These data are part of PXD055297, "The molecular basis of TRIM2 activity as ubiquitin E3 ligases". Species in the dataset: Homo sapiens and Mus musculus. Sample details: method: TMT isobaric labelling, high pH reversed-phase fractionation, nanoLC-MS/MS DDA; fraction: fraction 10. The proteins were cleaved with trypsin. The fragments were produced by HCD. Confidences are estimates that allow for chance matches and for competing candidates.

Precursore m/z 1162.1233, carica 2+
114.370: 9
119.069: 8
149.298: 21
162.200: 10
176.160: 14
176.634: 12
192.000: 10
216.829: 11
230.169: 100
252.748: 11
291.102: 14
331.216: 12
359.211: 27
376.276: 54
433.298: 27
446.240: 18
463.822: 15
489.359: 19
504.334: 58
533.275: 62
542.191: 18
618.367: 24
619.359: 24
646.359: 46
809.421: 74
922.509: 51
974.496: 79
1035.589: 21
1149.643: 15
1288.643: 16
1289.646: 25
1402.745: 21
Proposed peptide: [TMT6plex]-ESSIYLIGGSIPEEDAGK[TMT6plex]
Est. probability: 99%
Also possible: nothing close
Modifications: a TMT 6/10/11-plex tag on the N-terminus and a TMT 6/10/11-plex tag on K18; Monoisotopic mass: 2322.2361 Da; Precursor error: -1.7 ppm; Explained intensity: 79%; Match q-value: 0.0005; Source protein: Omega-amidase NIT2 (Nit2, Q9JHW2); Position in protein: 75-92; Protein's organism: Mus musculus; Residues whose order the peaks leave open: S10-I11, P12-E14
Peaks accounted for:
114.370: 9 [?]
119.069: 8 [?]
149.298: 21 [?]
162.200: 10 [?]
176.160: 14 [?]
176.634: 12 [?]
192.000: 10 [?]
216.829: 11 [?]
230.169: 100 [tag ion]
252.748: 11 [?]
291.102: 14 [?]
331.216: 12 [a(1)]
359.211: 27 [b(1)]
376.276: 54 [y(1)]
433.298: 27 [y(2)]
446.240: 18 [b(2)]
463.822: 15 [?]
489.359: 19 [?]
504.334: 58 [y(3)]
533.275: 62 [b(3)]
542.191: 18 [?]
618.367: 24 [a(4)]
619.359: 24 [y(4)]
646.359: 46 [b(4)]
809.421: 74 [b(5)]
922.509: 51 [b(6)]
974.496: 79 [y(7)]
1035.589: 21 [b(7)]
1149.643: 15 [b(9)]
1288.643: 16 [y(11)]
1289.646: 25 [y(11)+i]
1402.745: 21 [?]